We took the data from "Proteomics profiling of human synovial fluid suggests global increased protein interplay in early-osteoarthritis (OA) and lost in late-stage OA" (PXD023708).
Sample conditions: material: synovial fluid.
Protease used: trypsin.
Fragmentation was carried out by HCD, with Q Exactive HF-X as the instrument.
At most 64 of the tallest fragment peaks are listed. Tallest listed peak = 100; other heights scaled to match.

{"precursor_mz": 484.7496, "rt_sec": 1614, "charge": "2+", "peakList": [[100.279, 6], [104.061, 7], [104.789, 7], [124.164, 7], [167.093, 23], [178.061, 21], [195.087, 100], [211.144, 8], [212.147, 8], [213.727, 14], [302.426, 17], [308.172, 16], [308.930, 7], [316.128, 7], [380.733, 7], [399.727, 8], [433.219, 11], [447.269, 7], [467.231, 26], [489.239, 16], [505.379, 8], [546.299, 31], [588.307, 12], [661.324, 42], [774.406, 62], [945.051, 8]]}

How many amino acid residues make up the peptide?
The peptide has 9 residues.

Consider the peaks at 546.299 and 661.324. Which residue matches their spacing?
The residue mass of aspartate (D) is 115.027, which matches the gap of 115.025.

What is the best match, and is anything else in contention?
GHLDLSGNR 0.99

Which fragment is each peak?
167.093	a2
195.087	b2
308.172	b3
433.219	y4
546.299	y5
661.324	y6
774.406	y7

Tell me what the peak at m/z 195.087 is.
Ion: b2. m/z: 195.087. Corresponds to the first 2 residues (GH), charge 1+.

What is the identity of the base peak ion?
m/z 195.087 is assigned as b2, that is, the first 2 residues (GH), charge 1+.

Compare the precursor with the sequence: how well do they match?
m/z (calc) = 484.7490; error = +1.1 ppm.

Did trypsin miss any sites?
No missed sites.